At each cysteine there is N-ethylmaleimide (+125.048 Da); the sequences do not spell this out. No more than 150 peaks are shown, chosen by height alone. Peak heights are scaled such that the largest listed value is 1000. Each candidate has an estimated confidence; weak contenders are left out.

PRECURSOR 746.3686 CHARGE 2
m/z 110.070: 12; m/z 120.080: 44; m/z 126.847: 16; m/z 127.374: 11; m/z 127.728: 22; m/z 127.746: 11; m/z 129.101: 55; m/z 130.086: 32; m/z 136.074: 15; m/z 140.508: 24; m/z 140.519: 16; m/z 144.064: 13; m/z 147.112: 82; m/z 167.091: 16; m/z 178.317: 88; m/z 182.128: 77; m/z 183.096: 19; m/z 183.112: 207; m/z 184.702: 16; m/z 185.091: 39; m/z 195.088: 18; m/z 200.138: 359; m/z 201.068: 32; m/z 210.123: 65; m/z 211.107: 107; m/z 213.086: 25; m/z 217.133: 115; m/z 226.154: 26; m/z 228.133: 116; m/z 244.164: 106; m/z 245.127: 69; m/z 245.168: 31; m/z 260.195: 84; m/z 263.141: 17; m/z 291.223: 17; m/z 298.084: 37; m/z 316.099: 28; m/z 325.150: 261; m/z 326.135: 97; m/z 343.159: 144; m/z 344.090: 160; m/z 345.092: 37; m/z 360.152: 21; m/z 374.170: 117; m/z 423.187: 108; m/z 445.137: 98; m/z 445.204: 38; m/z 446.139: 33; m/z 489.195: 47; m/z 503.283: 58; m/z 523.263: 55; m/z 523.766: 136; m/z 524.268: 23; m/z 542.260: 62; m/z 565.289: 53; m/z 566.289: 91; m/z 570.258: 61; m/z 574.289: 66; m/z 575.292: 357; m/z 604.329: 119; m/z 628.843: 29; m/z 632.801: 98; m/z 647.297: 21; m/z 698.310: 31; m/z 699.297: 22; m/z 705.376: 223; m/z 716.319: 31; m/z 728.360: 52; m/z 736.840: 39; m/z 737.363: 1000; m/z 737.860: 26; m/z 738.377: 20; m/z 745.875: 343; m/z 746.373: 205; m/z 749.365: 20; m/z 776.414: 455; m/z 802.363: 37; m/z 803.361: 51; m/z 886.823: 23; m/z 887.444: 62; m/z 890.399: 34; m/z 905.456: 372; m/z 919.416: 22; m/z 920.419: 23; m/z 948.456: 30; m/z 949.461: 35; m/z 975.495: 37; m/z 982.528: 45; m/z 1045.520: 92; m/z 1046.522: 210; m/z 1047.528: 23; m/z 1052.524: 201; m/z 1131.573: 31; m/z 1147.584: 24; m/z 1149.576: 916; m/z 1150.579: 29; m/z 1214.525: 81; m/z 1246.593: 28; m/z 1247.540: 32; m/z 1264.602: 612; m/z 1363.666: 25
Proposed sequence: QVDPFEATTGGEIK (confidence 99%)
Formula: C65H102N16O24
Precursor error: -1.8 ppm
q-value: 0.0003
Order taken from the database: G10-E12
Peak annotations:
- 737.36: prec-H2O²⁺
- 1149.58: y(11)
- 1264.60: y(12)
- 776.41: y(8)
- 905.46: y(9)
- 200.14: a(2)
- 575.29: y(11)²⁺
- 325.15: b(3)-H2O
- 705.38: y(7)
- 746.37: prec²⁺
- 1052.52: y(10)
- 343.16: b(3)
- 604.33: y(6)
- 374.17: PFE internal
- 228.13: b(2)
- 217.13: PF-CO internal
- 423.19: b(4)-NH3
- 211.11: b(2)-NH3
- 632.80: y(12)²⁺
- 326.14: b(3)-NH3
- 566.29: y(11)-H2O²⁺
- 260.20: y(2)
- 147.11: y(1)
- 1214.53: b(12)-H2O
- 245.13: PF internal
- 210.12: b(2)-H2O
- 887.44: y(9)-H2O
- 570.26: b(5)-NH3
- 503.28: y(5)
- 129.10: y(1)-H2O
- 489.20: DPFE internal
- 120.08: immonium F
- 185.09: DP-CO internal
- 445.20: PFEA internal
- 130.09: y(1)-NH3
- 716.32: b(6)
- 698.31: b(6)-H2O
- 1131.57: y(11)-H2O
- 1150.58: y(11) iso1
- 1246.59: y(12)-H2O
- 737.86: prec-H2O²⁺ iso1
- 213.09: DP internal
- 1363.67: y(13)
- 699.30: b(6)-NH3
- 647.30: PFEATT internal
- 360.15: DPF internal

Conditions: Species listed for the study: Yarrowia lipolytica and Rhodotorula toruloides. The sample: strain: IFO0880; material: cells; method: label-free data-dependent acquisition, Orbitrap Fusion Lumos. Enzyme: trypsin. The technique used to fragment the peptides was HCD.